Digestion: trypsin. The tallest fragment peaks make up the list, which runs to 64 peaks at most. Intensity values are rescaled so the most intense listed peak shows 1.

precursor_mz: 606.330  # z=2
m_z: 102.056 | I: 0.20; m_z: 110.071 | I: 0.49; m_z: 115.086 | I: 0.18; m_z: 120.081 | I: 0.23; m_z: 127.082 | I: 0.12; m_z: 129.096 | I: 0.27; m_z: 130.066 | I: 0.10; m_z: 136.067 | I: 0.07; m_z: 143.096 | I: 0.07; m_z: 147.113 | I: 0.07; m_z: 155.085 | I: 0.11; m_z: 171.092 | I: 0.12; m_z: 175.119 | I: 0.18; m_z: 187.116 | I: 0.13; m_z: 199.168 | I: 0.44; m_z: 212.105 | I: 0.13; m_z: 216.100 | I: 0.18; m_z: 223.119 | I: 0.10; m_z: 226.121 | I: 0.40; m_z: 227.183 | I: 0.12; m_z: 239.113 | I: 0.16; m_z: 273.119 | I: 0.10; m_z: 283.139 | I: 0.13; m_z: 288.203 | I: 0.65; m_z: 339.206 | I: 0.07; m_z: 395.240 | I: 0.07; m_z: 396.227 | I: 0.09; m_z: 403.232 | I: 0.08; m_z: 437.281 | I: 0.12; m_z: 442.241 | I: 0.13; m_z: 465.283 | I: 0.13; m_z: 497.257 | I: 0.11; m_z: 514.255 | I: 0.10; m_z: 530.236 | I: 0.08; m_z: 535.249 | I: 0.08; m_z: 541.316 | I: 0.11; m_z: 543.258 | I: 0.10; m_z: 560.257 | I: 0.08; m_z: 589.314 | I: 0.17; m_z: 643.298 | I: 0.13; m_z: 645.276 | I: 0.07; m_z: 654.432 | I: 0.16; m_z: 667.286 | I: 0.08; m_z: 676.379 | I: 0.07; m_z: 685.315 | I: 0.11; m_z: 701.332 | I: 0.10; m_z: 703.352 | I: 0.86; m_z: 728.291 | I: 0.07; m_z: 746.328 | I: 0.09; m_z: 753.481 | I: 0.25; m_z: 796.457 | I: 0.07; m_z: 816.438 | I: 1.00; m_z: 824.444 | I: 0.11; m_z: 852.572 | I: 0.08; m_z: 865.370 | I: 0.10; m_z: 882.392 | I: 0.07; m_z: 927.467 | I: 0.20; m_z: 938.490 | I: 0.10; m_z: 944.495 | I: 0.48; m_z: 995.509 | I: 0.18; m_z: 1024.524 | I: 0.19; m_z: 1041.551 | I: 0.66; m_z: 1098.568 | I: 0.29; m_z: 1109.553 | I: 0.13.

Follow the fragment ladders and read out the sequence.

Precursor m/z = 606.330, charge = 2+, neutral mass = 1210.645 Da.

Reading from the C-terminal end, the y series starts at water plus a proton (19.018):
y1 175.119: +156.101 = R
y2 288.203: +113.084 = L/I
y3 403.232: +115.029 = D
y4 589.314: +186.082 = W
y5 703.352: +114.038 = N
y6 816.438: +113.086 = L/I
y7 944.495: +128.057 = Q
y8 1041.551: +97.056 = P
y9 1098.568: +57.017 = G
MH+ exceeds the last y ion by 113.08, corresponding to L/I

The matched sequence, LGPQINWDLR, has a theoretical mass of 1210.646 Da. Note that the steps do not separate L from I.

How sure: confident
Ions assigned:
  175.119 y1
  288.203 y2
  403.232 y3
  589.314 y4
  703.352 y5
  816.438 y6
  944.495 y7
  1041.551 y8
  1098.568 y9
  396.227 b4
  927.467 y7-NH3
  1024.524 y8-NH3
  226.121 internal PQ
  283.139 internal GPQ
  339.206 internal PQI